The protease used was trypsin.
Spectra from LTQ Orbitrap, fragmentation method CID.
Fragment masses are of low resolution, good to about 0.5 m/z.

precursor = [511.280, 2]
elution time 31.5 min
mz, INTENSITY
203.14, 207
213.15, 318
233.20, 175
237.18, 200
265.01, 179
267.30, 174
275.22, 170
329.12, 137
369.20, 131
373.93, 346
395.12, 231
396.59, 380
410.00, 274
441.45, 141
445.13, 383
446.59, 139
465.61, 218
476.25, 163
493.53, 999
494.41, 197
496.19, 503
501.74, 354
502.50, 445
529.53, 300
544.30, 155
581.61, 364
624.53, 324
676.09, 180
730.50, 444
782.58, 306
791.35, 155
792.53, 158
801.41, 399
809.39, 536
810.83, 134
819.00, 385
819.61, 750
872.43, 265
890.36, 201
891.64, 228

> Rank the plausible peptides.
MAFNIAVAGK
How sure: confident, 99%
Next best: nothing close

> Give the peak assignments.
275.22 is y3 | 373.93 is y4 | 445.13 is y5 | 819.61 is y8 | 890.36 is y9 | 203.14 is b2 | 502.50 is prec-H2O^2